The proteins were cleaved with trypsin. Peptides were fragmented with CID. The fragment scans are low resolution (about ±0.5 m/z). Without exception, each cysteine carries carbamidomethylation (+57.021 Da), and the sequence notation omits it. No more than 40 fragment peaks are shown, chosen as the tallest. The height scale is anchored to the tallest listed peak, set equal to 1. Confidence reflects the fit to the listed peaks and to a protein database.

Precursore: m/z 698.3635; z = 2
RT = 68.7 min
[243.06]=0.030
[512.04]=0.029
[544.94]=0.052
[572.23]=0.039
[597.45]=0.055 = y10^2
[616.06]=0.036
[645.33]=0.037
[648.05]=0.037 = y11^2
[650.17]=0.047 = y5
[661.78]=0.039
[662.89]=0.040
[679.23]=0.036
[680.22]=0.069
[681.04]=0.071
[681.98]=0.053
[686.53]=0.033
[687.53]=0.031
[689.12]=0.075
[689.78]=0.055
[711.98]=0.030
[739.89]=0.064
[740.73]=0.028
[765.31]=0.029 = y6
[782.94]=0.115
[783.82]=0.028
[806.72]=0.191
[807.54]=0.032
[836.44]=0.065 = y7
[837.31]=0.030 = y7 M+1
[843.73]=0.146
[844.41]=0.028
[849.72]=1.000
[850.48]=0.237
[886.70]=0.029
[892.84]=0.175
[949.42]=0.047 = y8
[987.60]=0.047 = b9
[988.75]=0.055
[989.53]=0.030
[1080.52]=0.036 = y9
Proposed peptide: TTIMLADLQDFK
P(correct): 90%
Molecular formula: C62H102N14O20S
Theoretical neutral mass: 1394.7116 Da
Precursor error: +0.6 ppm
Share of listed intensity explained: 12%
Bonds covered: 8 of 11
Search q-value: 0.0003
Neutral mass: 1394.712 Da
Residues whose order the peaks leave open: L8-Q9, D10-K12